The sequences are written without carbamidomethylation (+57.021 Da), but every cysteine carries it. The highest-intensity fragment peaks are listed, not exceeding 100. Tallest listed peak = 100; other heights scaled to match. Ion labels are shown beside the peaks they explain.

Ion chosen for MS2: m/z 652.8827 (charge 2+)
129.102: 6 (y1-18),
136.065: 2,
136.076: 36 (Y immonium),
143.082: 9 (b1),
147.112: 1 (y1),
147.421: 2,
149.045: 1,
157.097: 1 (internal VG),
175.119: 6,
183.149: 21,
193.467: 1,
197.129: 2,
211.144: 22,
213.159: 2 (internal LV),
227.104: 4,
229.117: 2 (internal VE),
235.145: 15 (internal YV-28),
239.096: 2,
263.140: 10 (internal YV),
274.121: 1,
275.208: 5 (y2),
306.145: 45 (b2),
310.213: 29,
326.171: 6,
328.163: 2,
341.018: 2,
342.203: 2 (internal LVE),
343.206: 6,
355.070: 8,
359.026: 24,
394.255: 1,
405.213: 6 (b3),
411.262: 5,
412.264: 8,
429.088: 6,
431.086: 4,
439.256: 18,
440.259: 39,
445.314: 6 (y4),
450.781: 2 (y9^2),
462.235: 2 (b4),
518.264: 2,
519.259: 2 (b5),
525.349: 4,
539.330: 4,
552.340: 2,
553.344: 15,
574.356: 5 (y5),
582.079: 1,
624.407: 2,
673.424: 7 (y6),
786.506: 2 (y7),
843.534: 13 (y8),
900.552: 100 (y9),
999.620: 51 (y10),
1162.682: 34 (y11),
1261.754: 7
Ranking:
* (+43.01)-VYVGGLVEGIKK 80%
Neutral mass: 1303.751 Da

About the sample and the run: The study's record names Spodoptera frugiperda and Trichoplusia ni. Sample conditions: strain: High Five; material: cells; extract: tryptic peptides, high pH reversed-phase prefractionated; method: MaxQuant Andromeda peak list, HCD FTMS. Peptides were generated by digestion with trypsin. Where isotope peaks gave a fragment's charge, it was converted to its singly charged m/z.